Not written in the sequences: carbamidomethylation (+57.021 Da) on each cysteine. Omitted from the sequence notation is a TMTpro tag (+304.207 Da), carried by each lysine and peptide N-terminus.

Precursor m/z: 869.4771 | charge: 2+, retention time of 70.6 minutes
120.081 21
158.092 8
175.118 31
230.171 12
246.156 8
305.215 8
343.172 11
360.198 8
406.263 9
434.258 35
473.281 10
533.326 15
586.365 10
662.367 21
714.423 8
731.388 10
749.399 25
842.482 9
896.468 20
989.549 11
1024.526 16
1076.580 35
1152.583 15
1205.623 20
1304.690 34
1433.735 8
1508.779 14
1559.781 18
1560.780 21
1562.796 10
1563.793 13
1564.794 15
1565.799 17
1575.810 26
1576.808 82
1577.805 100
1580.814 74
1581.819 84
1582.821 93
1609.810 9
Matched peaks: y9+ at 1076.580, b1+ at 434.258, y11+ at 1304.690, y1+ at 175.118, b4+ at 749.399, imm F at 120.081, b3+ at 662.367, y10+ at 1205.623, b5+ at 896.468, b6+ at 1024.526, b7+ at 1152.583, b2+ at 533.326, y3-NH3+ at 343.172, y8+ at 989.549, b4-H2O+ at 731.388, y4+ at 473.281, y5+ at 586.365, a1+ at 406.263, y7+ at 842.482, y6+ at 714.423, intact tag at 305.215, y3+ at 360.198, y2+ at 246.156, y1-NH3+ at 158.092
Call: EVESFQQLLNAR
Probability: 99%
Also possible: none in contention
Modifications: only the fixed ones; Formula: C70[13C]7H125N19[15N]2O24; Bonds covered: 11 of 11; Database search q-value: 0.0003; Taxon: Homo sapiens; Observed mass: 1736.940 Da; Residues whose order the peaks leave open: none

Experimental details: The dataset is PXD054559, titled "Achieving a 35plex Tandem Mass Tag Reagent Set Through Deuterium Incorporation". The sample analysed here came from Homo sapiens. enzyme=trypsin. The data were collected using HCD fragmentation.